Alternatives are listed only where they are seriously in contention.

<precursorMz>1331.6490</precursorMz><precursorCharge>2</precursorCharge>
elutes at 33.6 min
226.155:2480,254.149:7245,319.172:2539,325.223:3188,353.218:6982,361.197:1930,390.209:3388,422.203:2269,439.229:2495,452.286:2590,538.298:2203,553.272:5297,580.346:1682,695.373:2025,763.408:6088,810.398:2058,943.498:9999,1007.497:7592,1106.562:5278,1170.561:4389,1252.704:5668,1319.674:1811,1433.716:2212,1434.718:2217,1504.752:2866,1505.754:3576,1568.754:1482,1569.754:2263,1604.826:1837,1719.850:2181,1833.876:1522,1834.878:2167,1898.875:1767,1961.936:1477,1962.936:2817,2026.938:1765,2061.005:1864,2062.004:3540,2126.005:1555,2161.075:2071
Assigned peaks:
mz,ion
319.172,y3+
390.209,y4+
553.272,y5+
763.408,y7+
1007.497,y9+
1170.561,y10+
1568.754,y14+
439.229,b5+
538.298,b6+
943.498,y9-CH4SO+
1106.562,y10-CH4SO+
1319.674,y12-CH4SO+
1433.716,y13-CH4SO+
1504.752,y14-CH4SO+
1833.876,y17-CH4SO+
1961.936,y18-CH4SO+
2061.005,y19-CH4SO+
422.203,b5-NH3+
254.149,internal PGV
353.218,internal PGVV
452.286,internal PGVVV
580.346,internal PGVVVQ
1434.718,y13-CH4SO+ iso1
1505.754,y14-CH4SO+ iso1
1569.754,y14+ iso1
1834.878,y17-CH4SO+ iso1
1962.936,y18-CH4SO+ iso1
2062.004,y19-CH4SO+ iso1
Sequences that fit:
* NAPGVVVQDDVANNVYPM(ox)PIYASGR, 0.90
Mods: oxidation on M18; Molecular formula: C116H180N32O38S; Calculated monoisotopic mass: 2661.2857 Da; Intensity explained: 78%; Protein: Aspartate-semialdehyde dehydrogenase (asd, A3DE16); Position in protein: 260-284; Residues the ladder does not order: N1-V5, V7-V11, A12-V15, P17-M18, P19-I20, S23-R25

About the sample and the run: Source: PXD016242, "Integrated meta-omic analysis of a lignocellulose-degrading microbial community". Recorded for this sample: organism: SEM1b microbial consortium (Ruminiclostridium thermocellum, Coprothermobacter proteolyticus, Methanothermobacter thermautotrophicus and others); material: cells from culture; medium: spruce cellulose medium; time: 13 h. The peptides come from proteins digested with trypsin. Instrument = Q Exactive; fragmentation = HCD.